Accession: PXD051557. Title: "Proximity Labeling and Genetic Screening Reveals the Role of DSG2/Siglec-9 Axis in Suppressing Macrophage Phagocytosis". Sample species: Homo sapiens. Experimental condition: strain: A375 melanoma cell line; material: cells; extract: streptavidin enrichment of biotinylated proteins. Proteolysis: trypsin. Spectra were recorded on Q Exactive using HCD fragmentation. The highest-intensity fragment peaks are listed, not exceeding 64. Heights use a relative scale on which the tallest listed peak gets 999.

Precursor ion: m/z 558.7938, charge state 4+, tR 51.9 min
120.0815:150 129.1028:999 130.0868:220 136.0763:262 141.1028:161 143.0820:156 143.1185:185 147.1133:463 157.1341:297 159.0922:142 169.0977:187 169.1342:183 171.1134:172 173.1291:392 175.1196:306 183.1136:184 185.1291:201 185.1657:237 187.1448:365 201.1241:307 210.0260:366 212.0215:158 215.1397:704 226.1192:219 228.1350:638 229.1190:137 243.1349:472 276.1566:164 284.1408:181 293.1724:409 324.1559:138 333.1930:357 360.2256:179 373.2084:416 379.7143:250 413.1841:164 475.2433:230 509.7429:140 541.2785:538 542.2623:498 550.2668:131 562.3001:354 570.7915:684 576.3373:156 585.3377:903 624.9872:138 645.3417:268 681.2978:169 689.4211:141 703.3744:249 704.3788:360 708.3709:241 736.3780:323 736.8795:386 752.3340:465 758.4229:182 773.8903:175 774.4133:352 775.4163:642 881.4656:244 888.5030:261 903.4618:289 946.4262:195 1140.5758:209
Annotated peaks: 147.1133 -> y1 +K | 360.2256 -> y4 +AAA | 585.3377 -> y6 +PQ | 293.1724 -> y6²⁺ | 1140.5758 -> y11 | 570.7915 -> y11²⁺ | 228.1350 -> b2 +IN | 681.2978 -> b6 | 752.3340 -> b7 +A | 708.3709 -> b13²⁺ | 773.8903 -> b14²⁺ +M | 624.9872 -> b17³⁺ +TPQ | 129.1028 -> y1-H2O | 130.0868 -> y1-NH3 | 201.1241 -> y2-NH3 | 324.1559 -> internal PPE
Proposed sequence: INHSNN(deam)AIVKPPEMTPQAAAK, 0.40 or INHSN(deam)NAIVKPPEMTPQAAAK, 0.30 or IN(deam)HSNNAIVKPPEMTPQAAAK, 0.20
The site of the modification is ambiguous.
Neutral mass: 2231.146 Da